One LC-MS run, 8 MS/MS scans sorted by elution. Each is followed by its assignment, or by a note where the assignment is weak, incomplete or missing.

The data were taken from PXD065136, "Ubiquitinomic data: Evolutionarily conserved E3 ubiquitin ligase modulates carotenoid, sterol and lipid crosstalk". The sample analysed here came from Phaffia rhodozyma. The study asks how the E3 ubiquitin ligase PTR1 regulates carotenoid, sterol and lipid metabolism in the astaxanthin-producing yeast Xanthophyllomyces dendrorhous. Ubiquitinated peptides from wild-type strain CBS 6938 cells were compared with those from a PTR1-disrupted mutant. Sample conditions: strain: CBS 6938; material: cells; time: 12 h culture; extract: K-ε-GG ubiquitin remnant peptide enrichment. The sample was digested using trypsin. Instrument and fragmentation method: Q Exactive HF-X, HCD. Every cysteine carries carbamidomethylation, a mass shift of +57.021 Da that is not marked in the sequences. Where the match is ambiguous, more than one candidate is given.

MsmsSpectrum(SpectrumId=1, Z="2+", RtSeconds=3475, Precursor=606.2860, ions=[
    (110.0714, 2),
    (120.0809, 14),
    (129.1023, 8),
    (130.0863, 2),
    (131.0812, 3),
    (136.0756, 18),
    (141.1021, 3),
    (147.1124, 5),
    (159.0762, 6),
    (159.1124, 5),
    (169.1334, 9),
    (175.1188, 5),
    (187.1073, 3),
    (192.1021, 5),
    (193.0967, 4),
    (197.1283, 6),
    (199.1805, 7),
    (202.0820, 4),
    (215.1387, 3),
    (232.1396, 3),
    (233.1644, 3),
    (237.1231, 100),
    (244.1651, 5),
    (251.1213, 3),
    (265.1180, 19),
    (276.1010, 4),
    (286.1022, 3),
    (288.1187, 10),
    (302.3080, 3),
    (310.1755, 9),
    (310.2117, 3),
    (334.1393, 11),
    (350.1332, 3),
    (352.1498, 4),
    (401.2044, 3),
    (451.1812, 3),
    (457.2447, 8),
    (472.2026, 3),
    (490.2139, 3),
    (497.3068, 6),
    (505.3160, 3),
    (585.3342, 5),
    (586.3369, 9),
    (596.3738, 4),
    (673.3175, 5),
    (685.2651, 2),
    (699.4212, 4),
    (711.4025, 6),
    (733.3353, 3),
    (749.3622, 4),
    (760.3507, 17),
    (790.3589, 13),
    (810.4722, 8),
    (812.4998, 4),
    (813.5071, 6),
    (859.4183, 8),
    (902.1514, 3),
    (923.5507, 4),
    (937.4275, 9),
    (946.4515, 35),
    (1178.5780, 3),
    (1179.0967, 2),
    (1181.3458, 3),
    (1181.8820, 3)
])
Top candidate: TYSVSSEFYK via the M+1 peak
Assignment confidence: 0.99
Protein's organism: Phaffia rhodozyma
Peak labels:
147.1124 y1
310.1755 y2
457.2447 y3
673.3175 y5
760.3507 y6
859.4183 y7
946.4515 y8
265.1180 b2
352.1498 b3
129.1023 y1-H2O
130.0863 y1-NH3
334.1393 b3-H2O
237.1231 a2
159.1124 SV-CO internal
187.1073 SV internal
451.1812 SSEF internal
120.0809 imm. F
136.0756 imm. Y

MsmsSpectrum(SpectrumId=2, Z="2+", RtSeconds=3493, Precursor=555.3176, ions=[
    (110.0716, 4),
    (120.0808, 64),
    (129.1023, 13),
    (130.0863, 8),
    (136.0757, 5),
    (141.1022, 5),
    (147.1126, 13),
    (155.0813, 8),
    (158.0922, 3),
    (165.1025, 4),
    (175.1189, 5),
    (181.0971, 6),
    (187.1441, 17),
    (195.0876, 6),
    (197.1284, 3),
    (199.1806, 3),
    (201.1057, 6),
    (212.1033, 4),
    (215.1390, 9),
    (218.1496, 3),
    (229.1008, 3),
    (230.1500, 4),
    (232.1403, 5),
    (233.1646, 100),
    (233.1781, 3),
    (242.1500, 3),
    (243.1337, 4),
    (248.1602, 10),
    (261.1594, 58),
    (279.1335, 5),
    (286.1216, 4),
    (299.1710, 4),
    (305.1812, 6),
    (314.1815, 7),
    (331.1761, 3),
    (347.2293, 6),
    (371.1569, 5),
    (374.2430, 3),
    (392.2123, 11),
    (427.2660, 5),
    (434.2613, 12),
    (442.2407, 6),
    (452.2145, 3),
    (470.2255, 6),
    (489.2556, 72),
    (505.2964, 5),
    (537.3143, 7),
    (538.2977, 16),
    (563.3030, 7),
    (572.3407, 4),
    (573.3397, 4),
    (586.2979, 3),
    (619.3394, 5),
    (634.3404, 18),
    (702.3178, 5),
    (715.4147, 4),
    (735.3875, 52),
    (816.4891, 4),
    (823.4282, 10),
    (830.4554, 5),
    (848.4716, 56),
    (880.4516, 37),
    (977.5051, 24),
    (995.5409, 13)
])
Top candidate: IFITAESVTK via the M+1 peak
Assignment confidence: 0.99
Protein's organism: Phaffia rhodozyma
Peak labels:
147.1126 y1
248.1602 y2
347.2293 y3
434.2613 y4
563.3030 y5
634.3404 y6
735.3875 y7
848.4716 y8
995.5409 y9
261.1594 b2
374.2430 b3
129.1023 y1-H2O
130.0863 y1-NH3
230.1500 y2-H2O
830.4554 y8-H2O
233.1646 a2
187.1441 IT-CO internal
197.1284 IT-H2O internal
215.1390 IT internal
120.0808 imm. F

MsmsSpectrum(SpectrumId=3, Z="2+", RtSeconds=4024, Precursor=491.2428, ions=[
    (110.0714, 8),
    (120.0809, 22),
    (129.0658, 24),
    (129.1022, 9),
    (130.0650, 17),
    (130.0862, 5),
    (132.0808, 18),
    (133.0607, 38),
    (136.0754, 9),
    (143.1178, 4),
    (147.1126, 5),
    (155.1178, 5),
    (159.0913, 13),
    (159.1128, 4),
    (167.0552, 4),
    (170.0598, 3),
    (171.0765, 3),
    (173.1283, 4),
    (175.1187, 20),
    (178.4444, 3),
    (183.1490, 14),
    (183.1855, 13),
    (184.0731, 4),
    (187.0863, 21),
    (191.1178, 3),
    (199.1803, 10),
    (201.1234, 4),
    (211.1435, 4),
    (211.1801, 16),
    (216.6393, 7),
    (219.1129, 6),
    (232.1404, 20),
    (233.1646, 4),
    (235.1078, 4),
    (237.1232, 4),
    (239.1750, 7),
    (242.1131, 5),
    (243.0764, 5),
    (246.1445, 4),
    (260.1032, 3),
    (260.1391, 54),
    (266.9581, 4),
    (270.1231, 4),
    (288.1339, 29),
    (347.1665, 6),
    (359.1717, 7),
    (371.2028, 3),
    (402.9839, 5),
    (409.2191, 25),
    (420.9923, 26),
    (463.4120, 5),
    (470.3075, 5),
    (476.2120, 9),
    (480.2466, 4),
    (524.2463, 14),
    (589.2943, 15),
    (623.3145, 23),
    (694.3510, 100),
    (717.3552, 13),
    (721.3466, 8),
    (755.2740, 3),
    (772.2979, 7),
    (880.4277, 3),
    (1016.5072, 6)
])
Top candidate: TWAVDSFR
Assignment confidence: 0.99
Protein's organism: Phaffia rhodozyma
Peak labels:
175.1187 y1
409.2191 y3
524.2463 y4
623.3145 y5
694.3510 y6
880.4277 y7
288.1339 b2
359.1717 b3
270.1231 b2-H2O
260.1391 a2
235.1078 SF internal
120.0809 imm. F
159.0913 imm. W

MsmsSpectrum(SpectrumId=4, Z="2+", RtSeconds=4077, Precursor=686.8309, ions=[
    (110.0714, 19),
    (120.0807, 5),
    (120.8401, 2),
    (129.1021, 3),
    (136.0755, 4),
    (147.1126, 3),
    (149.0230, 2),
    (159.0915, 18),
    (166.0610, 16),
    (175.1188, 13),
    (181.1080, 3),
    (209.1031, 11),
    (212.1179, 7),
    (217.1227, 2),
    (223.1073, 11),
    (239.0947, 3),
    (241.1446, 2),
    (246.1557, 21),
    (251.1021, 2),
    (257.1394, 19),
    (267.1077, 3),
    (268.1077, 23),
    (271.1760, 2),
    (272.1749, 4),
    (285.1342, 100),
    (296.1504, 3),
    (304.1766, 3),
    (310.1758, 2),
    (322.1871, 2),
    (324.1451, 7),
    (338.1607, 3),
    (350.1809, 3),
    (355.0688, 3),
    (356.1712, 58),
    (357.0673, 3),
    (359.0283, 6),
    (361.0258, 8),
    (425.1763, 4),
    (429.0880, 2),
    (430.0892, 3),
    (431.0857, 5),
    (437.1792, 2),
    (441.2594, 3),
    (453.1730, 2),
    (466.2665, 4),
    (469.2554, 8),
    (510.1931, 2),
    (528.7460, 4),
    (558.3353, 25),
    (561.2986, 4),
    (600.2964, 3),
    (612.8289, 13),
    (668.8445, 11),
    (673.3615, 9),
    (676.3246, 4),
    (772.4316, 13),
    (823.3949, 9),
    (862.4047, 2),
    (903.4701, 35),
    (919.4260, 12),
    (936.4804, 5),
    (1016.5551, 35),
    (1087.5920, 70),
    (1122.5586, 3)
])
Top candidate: SYWINQDGVYK
Assignment confidence: 0.70
Peak labels:
147.1126 y1
310.1758 y2
466.2665 y4
823.3949 y7
936.4804 y8
1122.5586 y9
251.1021 b2
437.1792 b3
129.1021 y1-H2O
223.1073 a2
136.0755 imm. Y
159.0915 imm. W

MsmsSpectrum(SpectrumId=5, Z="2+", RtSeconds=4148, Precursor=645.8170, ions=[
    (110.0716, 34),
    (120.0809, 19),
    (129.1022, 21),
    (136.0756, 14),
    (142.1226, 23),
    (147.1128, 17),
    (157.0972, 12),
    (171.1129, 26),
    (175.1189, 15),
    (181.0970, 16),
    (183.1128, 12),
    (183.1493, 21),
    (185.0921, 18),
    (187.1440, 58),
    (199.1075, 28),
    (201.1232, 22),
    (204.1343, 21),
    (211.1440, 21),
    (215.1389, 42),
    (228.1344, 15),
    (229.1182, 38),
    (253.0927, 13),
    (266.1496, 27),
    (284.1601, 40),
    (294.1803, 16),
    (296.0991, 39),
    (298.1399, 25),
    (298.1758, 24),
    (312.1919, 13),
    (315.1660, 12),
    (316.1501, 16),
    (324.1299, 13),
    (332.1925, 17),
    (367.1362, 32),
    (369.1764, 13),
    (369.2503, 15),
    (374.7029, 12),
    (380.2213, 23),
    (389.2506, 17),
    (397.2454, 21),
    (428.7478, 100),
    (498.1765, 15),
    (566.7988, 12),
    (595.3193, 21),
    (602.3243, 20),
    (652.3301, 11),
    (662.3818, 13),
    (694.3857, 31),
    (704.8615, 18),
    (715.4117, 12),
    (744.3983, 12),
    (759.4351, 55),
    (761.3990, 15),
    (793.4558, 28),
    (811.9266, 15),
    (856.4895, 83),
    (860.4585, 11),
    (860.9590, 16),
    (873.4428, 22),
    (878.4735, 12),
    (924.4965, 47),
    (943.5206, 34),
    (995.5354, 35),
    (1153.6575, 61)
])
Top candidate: (+43.01)-DHAMVVGSYLR
Assignment confidence: 0.80
Peak labels:
175.1189 y1
595.3193 y5
694.3857 y6
793.4558 y7
924.4965 y8
995.5354 y9
566.7988 y10++
296.0991 b2
367.1362 b3
498.1765 b4
110.0716 imm. H
136.0756 imm. Y

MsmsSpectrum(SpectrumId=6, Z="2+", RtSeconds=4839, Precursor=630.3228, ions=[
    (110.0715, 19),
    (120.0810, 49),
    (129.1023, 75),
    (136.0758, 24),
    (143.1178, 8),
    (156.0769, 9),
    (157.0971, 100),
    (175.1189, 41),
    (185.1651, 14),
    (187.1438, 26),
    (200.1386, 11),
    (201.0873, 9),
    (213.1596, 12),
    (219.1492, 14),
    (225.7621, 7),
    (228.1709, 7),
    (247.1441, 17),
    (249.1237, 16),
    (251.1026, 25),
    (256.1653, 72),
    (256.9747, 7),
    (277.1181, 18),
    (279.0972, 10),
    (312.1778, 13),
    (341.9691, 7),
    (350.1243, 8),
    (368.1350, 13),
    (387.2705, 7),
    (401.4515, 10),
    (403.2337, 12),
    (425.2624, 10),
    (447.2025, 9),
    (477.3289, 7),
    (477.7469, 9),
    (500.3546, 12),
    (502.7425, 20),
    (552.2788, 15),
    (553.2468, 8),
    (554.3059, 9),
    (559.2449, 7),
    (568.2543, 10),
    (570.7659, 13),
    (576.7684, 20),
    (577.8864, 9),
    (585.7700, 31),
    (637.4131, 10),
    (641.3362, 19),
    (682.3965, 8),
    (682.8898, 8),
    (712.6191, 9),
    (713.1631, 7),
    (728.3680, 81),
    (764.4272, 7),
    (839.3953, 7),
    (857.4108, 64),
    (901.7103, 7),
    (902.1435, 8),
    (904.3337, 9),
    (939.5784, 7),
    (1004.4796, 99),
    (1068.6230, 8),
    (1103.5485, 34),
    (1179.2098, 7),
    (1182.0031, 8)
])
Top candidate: (+43.01)-IVFESSELHR
Assignment confidence: 0.90
Protein's organism: Phaffia rhodozyma
Peak labels:
175.1189 y1
312.1778 y2
425.2624 y3
554.3059 y4
641.3362 y5
728.3680 y6
857.4108 y7
1004.4796 y8
502.7425 y8++
1103.5485 y9
552.2788 y9++
157.0971 b1
256.1653 b2
403.2337 b3
839.3953 y7-H2O
129.1023 a1
228.1709 a2
219.1492 VF-CO internal
247.1441 VF internal
249.1237 FE-CO internal
277.1181 FE internal
110.0715 imm. H
120.0810 imm. F

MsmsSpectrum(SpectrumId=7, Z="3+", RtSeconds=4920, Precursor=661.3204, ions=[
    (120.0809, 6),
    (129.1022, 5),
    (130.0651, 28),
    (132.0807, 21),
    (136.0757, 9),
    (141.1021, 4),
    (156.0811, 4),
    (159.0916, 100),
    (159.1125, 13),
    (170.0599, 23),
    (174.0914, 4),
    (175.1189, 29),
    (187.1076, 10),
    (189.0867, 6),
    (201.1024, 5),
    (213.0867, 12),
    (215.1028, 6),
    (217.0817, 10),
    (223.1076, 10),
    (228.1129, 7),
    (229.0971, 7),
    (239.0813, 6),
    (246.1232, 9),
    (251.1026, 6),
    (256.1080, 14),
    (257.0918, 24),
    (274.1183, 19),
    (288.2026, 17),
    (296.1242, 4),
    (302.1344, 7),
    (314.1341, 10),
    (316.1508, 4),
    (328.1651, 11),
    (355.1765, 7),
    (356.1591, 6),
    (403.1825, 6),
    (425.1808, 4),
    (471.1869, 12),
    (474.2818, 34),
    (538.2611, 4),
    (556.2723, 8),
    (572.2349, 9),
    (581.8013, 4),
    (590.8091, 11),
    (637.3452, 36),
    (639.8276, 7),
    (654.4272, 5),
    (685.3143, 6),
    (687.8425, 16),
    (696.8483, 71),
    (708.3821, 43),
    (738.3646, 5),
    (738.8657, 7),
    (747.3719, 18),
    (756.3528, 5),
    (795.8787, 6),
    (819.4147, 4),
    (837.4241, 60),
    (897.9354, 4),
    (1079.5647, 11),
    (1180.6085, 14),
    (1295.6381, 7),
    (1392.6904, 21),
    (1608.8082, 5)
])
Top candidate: WSVDTPDTK(+114.04)EAYWIR via the M+1 peak
Assignment confidence: 0.99
Protein's organism: Phaffia rhodozyma
Peak labels:
175.1189 y1
288.2026 y2
474.2818 y3
637.3452 y4
708.3821 y5
837.4241 y6
1079.5647 y7
1180.6085 y8
590.8091 y8++
1295.6381 y9
1392.6904 y10
696.8483 y10++
747.3719 y11++
897.9354 y14++
274.1183 b2
819.4147 y6-H2O
581.8013 y8-H2O++
687.8425 y10-H2O++
738.3646 y11-H2O++
738.8657 y11-NH3++
795.8787 y12-H2O++
256.1080 b2-H2O
355.1765 b3-H2O
246.1232 a2
159.1125 SV-CO internal
187.1076 SV internal
189.0867 DT-CO internal
213.0867 PD internal
215.1028 VD internal
217.0817 DT internal
296.1242 DTP-H2O internal
302.1344 SVD internal
314.1341 DTP internal
316.1508 VDT internal
403.1825 SVDT internal
556.2723 PDTK(+114.04) internal
685.3143 PDTK(+114.04)E internal
756.3528 PDTK(+114.04)EA internal
136.0757 imm. Y
159.0916 imm. W

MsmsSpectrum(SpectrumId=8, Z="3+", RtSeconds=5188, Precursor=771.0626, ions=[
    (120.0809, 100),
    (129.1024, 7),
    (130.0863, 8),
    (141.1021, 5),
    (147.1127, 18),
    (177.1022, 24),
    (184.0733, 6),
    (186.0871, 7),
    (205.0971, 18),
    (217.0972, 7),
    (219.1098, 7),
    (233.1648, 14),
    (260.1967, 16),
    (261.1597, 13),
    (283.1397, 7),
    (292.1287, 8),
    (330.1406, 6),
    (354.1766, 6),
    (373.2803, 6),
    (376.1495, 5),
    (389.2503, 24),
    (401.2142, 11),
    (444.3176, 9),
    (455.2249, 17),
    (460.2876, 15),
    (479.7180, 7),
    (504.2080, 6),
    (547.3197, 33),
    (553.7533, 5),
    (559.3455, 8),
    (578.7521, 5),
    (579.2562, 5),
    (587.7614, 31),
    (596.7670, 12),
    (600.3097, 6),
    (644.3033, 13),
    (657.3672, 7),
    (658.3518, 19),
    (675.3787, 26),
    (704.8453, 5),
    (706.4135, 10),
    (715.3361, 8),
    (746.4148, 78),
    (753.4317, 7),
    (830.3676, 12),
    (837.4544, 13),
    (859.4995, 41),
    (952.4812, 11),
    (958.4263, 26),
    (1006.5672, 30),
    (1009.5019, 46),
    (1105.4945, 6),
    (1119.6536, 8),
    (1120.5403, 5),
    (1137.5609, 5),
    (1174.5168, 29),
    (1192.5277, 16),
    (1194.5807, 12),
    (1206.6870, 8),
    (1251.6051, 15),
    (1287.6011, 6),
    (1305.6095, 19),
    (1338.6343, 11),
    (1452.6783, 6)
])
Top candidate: APGQTPYDQFSLFLAQSAK(+114.04)K
Assignment confidence: 0.98
Protein's organism: Phaffia rhodozyma
Peak labels:
147.1127 y1
389.2503 y2
460.2876 y3
547.3197 y4
675.3787 y5
746.4148 y6
859.4995 y7
1006.5672 y8
1119.6536 y9
1206.6870 y10
354.1766 b4
455.2249 b5
715.3361 b7
830.3676 b8
958.4263 b9
1105.4945 b10
1192.5277 b11
1305.6095 b12
1452.6783 b13
129.1024 y1-H2O
130.0863 y1-NH3
657.3672 y5-H2O
658.3518 y5-NH3
1174.5168 b11-H2O
1287.6011 b12-H2O
141.1021 a2
186.0871 GQ internal
233.1648 LF-CO internal
261.1597 LF internal
283.1397 PGQ internal
376.1495 PYD internal
401.2142 SAK(+114.04) internal
504.2080 PYDQ internal
644.3033 PGQTPY internal
120.0809 imm. F